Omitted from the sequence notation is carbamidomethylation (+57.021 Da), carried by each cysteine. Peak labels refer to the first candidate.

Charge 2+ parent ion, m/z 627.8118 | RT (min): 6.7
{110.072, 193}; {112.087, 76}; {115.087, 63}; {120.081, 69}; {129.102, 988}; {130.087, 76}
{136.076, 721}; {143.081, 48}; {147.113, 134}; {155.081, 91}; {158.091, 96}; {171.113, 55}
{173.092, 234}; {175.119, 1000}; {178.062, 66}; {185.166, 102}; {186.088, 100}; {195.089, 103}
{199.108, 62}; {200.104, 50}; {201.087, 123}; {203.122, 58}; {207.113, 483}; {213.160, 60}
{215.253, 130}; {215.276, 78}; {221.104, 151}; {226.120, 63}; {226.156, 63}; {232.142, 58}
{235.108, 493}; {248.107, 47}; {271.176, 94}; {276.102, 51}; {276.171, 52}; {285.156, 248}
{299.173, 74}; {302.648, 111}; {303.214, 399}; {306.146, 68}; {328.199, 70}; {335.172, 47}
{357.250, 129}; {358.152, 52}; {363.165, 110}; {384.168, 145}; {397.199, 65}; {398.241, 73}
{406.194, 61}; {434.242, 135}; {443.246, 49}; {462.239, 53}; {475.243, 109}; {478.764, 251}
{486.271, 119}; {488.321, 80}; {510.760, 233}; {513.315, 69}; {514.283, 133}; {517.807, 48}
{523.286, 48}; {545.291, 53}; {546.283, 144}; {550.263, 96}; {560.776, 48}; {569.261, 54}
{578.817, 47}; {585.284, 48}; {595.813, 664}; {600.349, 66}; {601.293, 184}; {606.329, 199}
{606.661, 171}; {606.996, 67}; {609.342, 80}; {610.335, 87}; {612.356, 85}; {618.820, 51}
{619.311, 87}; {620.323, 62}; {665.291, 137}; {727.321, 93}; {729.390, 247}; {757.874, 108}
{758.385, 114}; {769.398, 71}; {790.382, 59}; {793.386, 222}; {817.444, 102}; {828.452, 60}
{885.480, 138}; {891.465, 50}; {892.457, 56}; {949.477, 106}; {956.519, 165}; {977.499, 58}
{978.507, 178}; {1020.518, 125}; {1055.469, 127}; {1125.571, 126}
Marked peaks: y(1) +R (175.119), y(4) +M[Oxidation]LD (550.263), y(5) +D (665.291), y(6) +K (793.386), y(6)²⁺ (397.199), y(7) +V (892.457), y(8) +G (949.477), y(8)²⁺ (475.243), y(9) +A (1020.518), y(9)²⁺ (510.760), y(10)²⁺ +A (546.283), b(2) +YA (235.108), b(3) +A (306.146), b(4) +G (363.165), b(5) +V (462.239), y(1)-NH3 (158.091), y(4)-CH4SO (486.271), y(5)-CH4SO (601.293), y(6)-CH4SO (729.390), y(8)-CH4SO (885.480), y(8)-CH4SO²⁺ (443.246), y(9)-CH4SO (956.519), y(9)-CH4SO²⁺ (478.764), y(10)-CH4SO²⁺ (514.283), a(2) (207.113), a(4) (335.172), a(5) (434.242), p-CH4SO²⁺ (595.813), internal AAG (200.104), internal AAGV (299.173), imm R-NH3 (112.087), imm Y (136.076)
Leading candidate: YAAGVKDM[Oxidation]LDR
Estimated confidence: firm, 99%
Other possibilities: none close
Elemental formula: C53H87N15O18S
Monoisotopic mass: 1253.6074 Da
Bonds covered: 8 of 10
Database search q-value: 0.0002
Protein's organism: Brachypodium distachyon
Neutral mass: 1253.609 Da
Order not shown by the fragments: M8-D10

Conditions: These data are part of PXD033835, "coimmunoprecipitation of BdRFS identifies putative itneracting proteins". The sample under study is from Brachypodium distachyon. Recorded for this sample: material: leaf; health: healthy; extract: co-immunoprecipitation eluate, in-gel trypsin digest. Cleavage enzyme: trypsin. Run on Q Exactive HF, fragmented with HCD.